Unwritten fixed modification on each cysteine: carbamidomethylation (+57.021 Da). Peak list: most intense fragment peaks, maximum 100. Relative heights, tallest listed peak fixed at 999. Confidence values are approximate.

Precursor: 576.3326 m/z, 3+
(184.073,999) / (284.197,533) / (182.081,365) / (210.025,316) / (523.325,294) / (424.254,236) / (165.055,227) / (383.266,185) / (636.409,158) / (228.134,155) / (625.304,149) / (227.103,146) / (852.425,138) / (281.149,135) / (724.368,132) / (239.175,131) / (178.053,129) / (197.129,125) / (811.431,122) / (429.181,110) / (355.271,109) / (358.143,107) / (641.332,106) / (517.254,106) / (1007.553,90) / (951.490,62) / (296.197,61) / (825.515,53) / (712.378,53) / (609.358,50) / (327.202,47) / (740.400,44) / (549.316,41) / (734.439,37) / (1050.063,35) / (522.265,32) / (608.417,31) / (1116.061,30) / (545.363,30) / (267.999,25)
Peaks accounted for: 182.08 y1, 281.15 y2, 284.20 b3, 383.27 b4, 609.36 b6, 740.40 b7, 811.43 b8, 1007.55 b10, 355.27 a4, 296.20 int VVP, 327.20 int VVQ, 358.14 int PEM, 424.25 int PVVQ, 429.18 int PEMA, 523.33 int PVVQV, 625.30 int PEMAPV, 636.41 int PVVQVL
Proposed peptides: {"LAVVPEMAPVVQVLVY": "99%"}
Elemental formula: C82H135N17O21S
Error: +1.2 ppm
Species: Salmo salar
Observed mass: 1725.976 Da
Order not shown by the fragments: L1-V3, P5-E6, P9-V10, V11-L14

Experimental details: The sample was sourced from Salmo salar. The sample: material: blood plasma. The enzyme used for digestion was trypsin. Instrument used: Q Exactive.